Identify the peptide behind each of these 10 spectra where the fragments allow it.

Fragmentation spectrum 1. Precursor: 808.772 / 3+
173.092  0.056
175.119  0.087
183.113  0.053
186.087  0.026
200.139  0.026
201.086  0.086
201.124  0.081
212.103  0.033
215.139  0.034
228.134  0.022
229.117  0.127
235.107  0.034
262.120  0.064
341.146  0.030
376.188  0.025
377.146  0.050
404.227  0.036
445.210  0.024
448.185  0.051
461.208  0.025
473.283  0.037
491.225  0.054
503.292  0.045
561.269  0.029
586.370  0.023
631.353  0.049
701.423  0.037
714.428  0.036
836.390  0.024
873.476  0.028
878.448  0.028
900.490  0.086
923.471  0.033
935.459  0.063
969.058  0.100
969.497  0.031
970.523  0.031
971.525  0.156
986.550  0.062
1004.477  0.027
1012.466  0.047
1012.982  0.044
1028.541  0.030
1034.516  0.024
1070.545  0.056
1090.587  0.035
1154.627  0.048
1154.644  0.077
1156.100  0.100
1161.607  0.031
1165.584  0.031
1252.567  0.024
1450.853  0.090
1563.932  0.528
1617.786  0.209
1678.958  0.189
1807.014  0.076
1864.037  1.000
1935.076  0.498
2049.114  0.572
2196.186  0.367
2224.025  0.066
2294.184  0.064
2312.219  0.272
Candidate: IDFNAGQDIRPLLAGEQLAQVR (near certain, 99%)
Chemical formula: C106H174N32O33
Intensity explained: 69%
Matched peaks:
* 175.119 = y1
* 473.283 = y4
* 586.370 = y5
* 714.428 = y6
* 900.490 = y8
* 971.525 = y9
* 1450.853 = y13
* 1563.932 = y14
* 1678.958 = y15
* 1807.014 = y16
* 1864.037 = y17
* 1935.076 = y18
* 2049.114 = y19
* 2196.186 = y20
* 1156.100 = y21^2
* 229.117 = b2
* 376.188 = b3
* 561.269 = b5
* 2294.184 = y21-NH3
* 201.124 = a2
* 186.087 = internal NA
* 200.139 = internal QV-CO
* 228.134 = internal QV
* 262.120 = internal FN
* 377.146 = internal DFN
* 448.185 = internal DFNA

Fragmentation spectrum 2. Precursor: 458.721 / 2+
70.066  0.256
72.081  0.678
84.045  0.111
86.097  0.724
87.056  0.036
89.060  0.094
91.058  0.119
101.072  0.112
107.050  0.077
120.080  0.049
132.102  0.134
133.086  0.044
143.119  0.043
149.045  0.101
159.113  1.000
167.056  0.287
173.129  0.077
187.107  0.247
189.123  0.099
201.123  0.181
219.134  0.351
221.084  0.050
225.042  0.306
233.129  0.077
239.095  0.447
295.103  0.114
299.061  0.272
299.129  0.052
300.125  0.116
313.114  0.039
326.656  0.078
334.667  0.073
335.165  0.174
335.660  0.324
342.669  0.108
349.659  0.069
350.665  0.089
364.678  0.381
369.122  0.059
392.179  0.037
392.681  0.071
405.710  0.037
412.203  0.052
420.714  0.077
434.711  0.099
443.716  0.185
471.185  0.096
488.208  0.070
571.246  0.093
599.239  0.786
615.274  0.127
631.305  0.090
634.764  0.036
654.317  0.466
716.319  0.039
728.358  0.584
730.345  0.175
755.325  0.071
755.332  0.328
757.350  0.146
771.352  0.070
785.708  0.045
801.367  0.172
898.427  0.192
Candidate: unidentified

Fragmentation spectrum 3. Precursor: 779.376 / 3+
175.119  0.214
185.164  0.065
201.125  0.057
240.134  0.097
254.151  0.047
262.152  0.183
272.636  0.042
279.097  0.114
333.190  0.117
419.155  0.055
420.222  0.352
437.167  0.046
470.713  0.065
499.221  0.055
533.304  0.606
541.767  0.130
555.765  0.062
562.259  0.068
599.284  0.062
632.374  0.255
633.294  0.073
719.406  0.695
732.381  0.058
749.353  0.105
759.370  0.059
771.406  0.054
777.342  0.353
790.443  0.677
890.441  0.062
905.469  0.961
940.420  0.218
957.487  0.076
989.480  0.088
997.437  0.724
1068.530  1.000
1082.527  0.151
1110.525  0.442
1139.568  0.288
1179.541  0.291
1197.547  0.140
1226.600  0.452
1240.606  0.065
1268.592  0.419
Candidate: ERFESQYGLSAYDASVLSASR (near certain, 98%)
Chemical formula: C101H154N28O36
Intensity explained: 86%
Protein: Aspartyl/glutamyl-tRNA(Asn/Gln) amidotransferase subunit B (gatB, Q9HVT7)
Matched peaks:
* 175.119 = y1
* 262.152 = y2
* 333.190 = y3
* 420.222 = y4
* 533.304 = y5
* 632.374 = y6
* 719.406 = y7
* 790.443 = y8
* 905.469 = y9
* 1068.530 = y10
* 1139.568 = y11
* 1226.600 = y12
* 562.259 = b4
* 940.420 = b7
* 470.713 = b7^2
* 997.437 = b8
* 499.221 = b8^2
* 1110.525 = b9
* 555.765 = b9^2
* 1197.547 = b10
* 599.284 = b10^2
* 1268.592 = b11
* 1179.541 = b10-H2O
* 1082.527 = a9
* 201.125 = internal LS
* 279.097 = internal YD
* 437.167 = internal SAYD

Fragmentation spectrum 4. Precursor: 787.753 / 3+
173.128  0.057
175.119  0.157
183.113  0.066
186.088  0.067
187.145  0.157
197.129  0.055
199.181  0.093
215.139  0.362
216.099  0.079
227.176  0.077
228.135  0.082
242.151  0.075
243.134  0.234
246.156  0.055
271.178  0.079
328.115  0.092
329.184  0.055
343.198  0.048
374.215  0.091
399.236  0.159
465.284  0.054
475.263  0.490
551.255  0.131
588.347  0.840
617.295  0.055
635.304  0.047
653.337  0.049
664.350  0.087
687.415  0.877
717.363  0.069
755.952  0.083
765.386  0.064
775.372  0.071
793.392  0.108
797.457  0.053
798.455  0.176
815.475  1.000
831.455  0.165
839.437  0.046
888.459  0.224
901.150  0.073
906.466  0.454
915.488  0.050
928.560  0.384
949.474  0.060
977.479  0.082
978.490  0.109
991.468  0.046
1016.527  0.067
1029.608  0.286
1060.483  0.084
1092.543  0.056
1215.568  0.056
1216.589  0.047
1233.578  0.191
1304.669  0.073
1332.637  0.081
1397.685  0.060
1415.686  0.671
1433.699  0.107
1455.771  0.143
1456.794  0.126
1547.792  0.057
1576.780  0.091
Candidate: ELIEGNHIPDDVTIQVLTQAR (near certain, 99%)
Chemical formula: C102H169N29O35
Intensity explained: 76%
Protein: 2-isopropylmalate synthase (leuA, Q9HXK5)
Matched peaks:
* 175.119 = y1
* 246.156 = y2
* 374.215 = y3
* 475.263 = y4
* 588.347 = y5
* 687.415 = y6
* 815.475 = y7
* 928.560 = y8
* 1029.608 = y9
* 1455.771 = y13
* 243.134 = b2
* 793.392 = b7
* 906.466 = b8
* 1233.578 = b11
* 617.295 = b11^2
* 1332.637 = b12
* 1433.699 = b13
* 797.457 = y7-H2O
* 798.455 = y7-NH3
* 399.236 = y7-H2O^2
* 775.372 = b7-H2O
* 888.459 = b8-H2O
* 1215.568 = b11-H2O
* 1415.686 = b13-H2O
* 765.386 = b14-NH3^2
* 215.139 = a2
* 199.181 = internal LI-CO
* 227.176 = internal LI
* 228.135 = internal QV
* 242.151 = internal IQ
* 328.115 = internal PDD
* 343.198 = internal TIQ

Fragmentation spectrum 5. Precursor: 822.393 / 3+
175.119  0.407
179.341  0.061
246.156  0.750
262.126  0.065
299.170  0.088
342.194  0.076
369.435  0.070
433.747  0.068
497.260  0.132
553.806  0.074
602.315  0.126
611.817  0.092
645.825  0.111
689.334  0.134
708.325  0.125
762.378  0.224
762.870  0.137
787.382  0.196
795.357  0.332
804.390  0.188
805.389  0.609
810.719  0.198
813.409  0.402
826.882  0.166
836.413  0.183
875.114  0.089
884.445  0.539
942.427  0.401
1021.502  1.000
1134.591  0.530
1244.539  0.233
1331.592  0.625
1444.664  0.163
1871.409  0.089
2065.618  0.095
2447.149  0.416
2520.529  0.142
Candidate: RLLEGEDAHLSSSQFSSGSQSSR (very likely, 90%)
Chemical formula: C100H161N33O40
Intensity explained: 59%
Protein: Keratin, type I cytoskeletal 14 (KRT14, P02533)
Matched peaks:
* 175.119 = y1
* 708.325 = y7
* 795.357 = y8
* 942.427 = y9
* 1244.539 = y12
* 1331.592 = y13
* 1444.664 = y14
* 826.882 = y16^2
* 813.409 = b7
* 884.445 = b8
* 1021.502 = b9
* 1134.591 = b10
* 762.378 = b14^2
* 602.315 = b11-H2O^2
* 645.825 = b12-H2O^2
* 689.334 = b13-H2O^2

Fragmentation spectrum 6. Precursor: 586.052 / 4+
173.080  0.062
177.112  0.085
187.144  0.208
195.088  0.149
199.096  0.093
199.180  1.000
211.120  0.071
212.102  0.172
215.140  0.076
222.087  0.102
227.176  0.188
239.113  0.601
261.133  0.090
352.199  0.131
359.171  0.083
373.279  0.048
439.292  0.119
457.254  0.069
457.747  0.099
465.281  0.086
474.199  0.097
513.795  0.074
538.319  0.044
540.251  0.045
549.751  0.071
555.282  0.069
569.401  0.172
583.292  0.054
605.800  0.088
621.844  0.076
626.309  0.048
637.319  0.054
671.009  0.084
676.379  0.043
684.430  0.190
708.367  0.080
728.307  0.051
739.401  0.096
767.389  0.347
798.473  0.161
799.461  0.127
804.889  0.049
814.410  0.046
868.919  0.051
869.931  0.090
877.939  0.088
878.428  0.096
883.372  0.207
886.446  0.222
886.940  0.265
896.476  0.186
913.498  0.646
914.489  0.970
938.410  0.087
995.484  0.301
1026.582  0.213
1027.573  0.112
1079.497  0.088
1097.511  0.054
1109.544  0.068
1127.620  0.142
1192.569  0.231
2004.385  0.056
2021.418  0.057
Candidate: no peptide assigned

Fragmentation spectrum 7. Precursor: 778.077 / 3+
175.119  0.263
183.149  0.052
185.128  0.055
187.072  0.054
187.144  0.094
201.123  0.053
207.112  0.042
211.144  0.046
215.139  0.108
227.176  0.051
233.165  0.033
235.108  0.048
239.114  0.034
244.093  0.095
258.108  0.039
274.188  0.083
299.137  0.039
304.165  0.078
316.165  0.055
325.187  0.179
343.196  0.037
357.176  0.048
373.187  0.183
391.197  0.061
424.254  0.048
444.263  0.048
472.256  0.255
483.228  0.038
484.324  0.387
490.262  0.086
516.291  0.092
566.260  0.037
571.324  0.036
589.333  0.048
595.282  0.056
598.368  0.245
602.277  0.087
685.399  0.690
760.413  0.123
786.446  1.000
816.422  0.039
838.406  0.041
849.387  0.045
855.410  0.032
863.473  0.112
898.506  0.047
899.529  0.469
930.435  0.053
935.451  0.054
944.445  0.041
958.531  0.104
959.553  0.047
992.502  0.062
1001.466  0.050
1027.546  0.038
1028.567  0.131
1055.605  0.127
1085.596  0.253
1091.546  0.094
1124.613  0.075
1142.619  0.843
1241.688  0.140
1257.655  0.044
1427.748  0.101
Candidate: GVFSVVTGSAGEVGGELTSNPIVR (near certain, 99%)
Chemical formula: C101H166N28O35
Intensity explained: 80%
Protein: Glutarate-semialdehyde dehydrogenase (davD, Q9I6M5)
Matched peaks:
* 175.119 = y1
* 274.188 = y2
* 484.324 = y4
* 598.368 = y5
* 685.399 = y6
* 786.446 = y7
* 899.529 = y8
* 1028.567 = y9
* 1085.596 = y10
* 1142.619 = y11
* 1241.688 = y12
* 1427.748 = y14
* 304.165 = b3
* 391.197 = b4
* 490.262 = b5
* 589.333 = b6
* 1091.546 = b12
* 1124.613 = y11-H2O
* 373.187 = b4-H2O
* 472.256 = b5-H2O
* 571.324 = b6-H2O
* 816.422 = b9-H2O
* 183.149 = internal PI-CO
* 187.072 = internal GE
* 187.144 = internal LT-CO
* 201.123 = internal VT
* 207.112 = internal FS-CO
* 211.144 = internal PI
* 215.139 = internal LT
* 235.108 = internal FS
* 244.093 = internal GGE
* 258.108 = internal AGE
* 299.137 = internal SNP
* 325.187 = internal NPI
* 357.176 = internal AGEV
* 424.254 = internal NPIV

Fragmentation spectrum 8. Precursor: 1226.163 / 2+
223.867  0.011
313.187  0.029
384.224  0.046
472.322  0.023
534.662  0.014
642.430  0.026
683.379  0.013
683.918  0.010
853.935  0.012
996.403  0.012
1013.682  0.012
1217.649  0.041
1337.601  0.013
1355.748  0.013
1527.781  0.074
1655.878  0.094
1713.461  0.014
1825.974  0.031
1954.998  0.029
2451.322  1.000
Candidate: ALQAIEGLKGDNEEQNVGIALLR (very likely, 90%)
Chemical formula: C105H179N31O36
Intensity explained: 94%
Protein: Chaperonin GroEL (groEL, P30718)
Matched peaks:
* 472.322 = y4
* 642.430 = y6
* 1355.748 = y12
* 1527.781 = y14
* 1655.878 = y15
* 1825.974 = y17
* 1954.998 = y18
* 313.187 = b3
* 384.224 = b4
* 683.379 = b7
* 1217.649 = parent-NH3^2
* 2451.322 = parent

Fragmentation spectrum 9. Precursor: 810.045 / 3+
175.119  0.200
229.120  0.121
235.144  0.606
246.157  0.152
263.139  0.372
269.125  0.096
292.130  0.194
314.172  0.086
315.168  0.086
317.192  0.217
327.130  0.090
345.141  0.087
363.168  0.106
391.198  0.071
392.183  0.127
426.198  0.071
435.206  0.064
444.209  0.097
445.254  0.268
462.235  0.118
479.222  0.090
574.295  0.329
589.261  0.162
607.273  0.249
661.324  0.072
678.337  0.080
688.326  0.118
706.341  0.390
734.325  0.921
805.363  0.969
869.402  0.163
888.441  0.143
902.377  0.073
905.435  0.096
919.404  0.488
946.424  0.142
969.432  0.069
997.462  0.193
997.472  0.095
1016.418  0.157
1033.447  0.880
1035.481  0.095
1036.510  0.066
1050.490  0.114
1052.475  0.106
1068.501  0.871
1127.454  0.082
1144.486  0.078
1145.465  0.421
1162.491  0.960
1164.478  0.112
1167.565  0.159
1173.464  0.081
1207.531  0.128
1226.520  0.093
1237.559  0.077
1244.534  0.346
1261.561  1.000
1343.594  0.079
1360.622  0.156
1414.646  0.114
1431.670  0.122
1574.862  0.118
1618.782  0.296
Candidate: YVESQVYQAVVENNAC[Carbamidomethyl]EQAAR (near certain, 99%)
Chemical formula: C102H158N30O37S
Intensity explained: 84%
Protein: ATP synthase gamma chain (atpG, Q9HT19)
Matched peaks:
* 175.119 = y1
* 246.157 = y2
* 317.192 = y3
* 445.254 = y4
* 574.295 = y5
* 734.325 = y6
* 805.363 = y7
* 919.404 = y8
* 1033.447 = y9
* 1162.491 = y10
* 1261.561 = y11
* 1360.622 = y12
* 1431.670 = y13
* 263.139 = b2
* 392.183 = b3
* 607.273 = b5
* 706.341 = b6
* 869.402 = b7
* 997.462 = b8
* 1068.501 = b9
* 1167.565 = b10
* 902.377 = y8-NH3
* 1016.418 = y9-NH3
* 1144.486 = y10-H2O
* 1145.465 = y10-NH3
* 1244.534 = y11-NH3
* 1343.594 = y12-NH3
* 1414.646 = y13-NH3
* 589.261 = b5-H2O
* 688.326 = b6-H2O
* 1050.490 = b9-H2O
* 235.144 = a2
* 229.120 = internal VE
* 292.130 = internal YQ
* 315.168 = internal SQV
* 327.130 = internal ESQ-H2O
* 345.141 = internal ESQ
* 363.168 = internal YQA
* 391.198 = internal QVY
* 444.209 = internal VESQ
* 462.235 = internal VYQA

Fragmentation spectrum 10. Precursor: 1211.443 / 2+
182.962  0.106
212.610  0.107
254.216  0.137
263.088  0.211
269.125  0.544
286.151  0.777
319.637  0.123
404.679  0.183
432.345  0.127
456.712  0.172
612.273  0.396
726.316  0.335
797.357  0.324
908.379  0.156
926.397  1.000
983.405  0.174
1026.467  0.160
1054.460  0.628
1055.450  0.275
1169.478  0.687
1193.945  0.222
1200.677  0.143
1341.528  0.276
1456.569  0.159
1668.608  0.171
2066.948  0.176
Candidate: ERPNDNAEGADGDDNSDSDNADE (near certain, 99%)
Chemical formula: C89H132N30O50
Intensity explained: 75%
Protein: Small ribosomal subunit protein bS6 (rpsF, Q9HUM9)
Matched peaks:
* 263.088 = y2
* 286.151 = b2
* 612.273 = b5
* 726.316 = b6
* 797.357 = b7
* 926.397 = b8
* 983.405 = b9
* 1054.460 = b10
* 1169.478 = b11
* 1341.528 = b13
* 1456.569 = b14
* 269.125 = b2-NH3
* 908.379 = b8-H2O
* 1026.467 = a10

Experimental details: The analysed material came from Pseudomonas aeruginosa BWHPSA046. enzyme=trypsin. Analysis was carried out on Q Exactive Plus. Peaks come from MaxQuant's processed lists, in which most multiply charged fragments are given as 1+.